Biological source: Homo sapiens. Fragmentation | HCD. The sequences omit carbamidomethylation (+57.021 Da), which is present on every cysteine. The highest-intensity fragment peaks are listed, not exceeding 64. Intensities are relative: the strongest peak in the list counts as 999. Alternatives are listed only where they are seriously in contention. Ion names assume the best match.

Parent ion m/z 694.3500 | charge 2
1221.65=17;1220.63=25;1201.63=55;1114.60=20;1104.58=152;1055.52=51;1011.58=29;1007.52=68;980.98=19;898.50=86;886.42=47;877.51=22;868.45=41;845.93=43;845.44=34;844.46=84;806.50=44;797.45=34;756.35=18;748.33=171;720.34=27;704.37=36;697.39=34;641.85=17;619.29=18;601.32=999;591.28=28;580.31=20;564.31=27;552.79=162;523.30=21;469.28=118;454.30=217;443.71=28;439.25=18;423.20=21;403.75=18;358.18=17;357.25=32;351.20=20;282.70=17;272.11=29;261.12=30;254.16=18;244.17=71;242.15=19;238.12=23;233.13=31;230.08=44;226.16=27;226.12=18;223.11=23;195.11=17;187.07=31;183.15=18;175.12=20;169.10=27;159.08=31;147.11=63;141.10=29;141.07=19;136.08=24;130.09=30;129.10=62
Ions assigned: 147.11 y1, 357.25 y3, 454.30 y4, 697.39 y6, 844.46 y7, 1007.52 y8, 1104.58 y9, 552.79 y9^2+, 1201.63 y10, 601.32 y10^2+, 187.07 b2, 129.10 y1-H2O, 130.09 y1-NH3, 159.08 a2, 195.11 internal PP, 233.13 internal PY-CO, 261.12 internal PY, 358.18 internal PPY, 619.29 internal PPYFN, 748.33 internal PPYFNE, 136.08 imm(Y)
Rank 1: GEPPYFNEPPLK, probable, 95%
Modified residues: none | Formula: C66H94N14O19 | Monoisotopic mass: 1386.6820 Da | Bond coverage: 8 of 11 | From protein: Serine/threonine-protein kinase PAK 4 (PAK4, O96013) | Precursor neutral mass: 1386.685 Da